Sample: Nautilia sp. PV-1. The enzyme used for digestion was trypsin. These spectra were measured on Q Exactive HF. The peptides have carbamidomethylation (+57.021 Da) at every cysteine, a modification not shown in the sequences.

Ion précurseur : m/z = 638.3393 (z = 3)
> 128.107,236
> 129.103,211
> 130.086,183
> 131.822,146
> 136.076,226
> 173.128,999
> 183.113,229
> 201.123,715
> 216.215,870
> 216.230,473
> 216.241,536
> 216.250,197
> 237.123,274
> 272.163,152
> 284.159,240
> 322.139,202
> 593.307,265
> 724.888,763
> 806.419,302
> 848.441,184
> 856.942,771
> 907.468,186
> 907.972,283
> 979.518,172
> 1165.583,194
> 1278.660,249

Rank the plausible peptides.
VTTYGIIADKEDKNFAK (near certain)

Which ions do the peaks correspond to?
y1-H2O (129.103); y1-NH3 (130.086); immonium Y (136.076); a2 (173.128); y3(2+) (183.113); b2 (201.123); b3-H2O (284.159); int. TYG (322.139); y13(2+) (724.888); y14(2+) (806.419); b15(2+) (848.441); y15(2+) (856.942); y16(2+) (907.468); y16(2+) iso1 (907.972); y8 (979.518); y10 (1165.583); y11 (1278.660)

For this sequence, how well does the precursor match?
Calculated m/z 638.3387 implies an error of +1.0 ppm.

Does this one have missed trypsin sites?
Uncut after K10 and K13; total 2.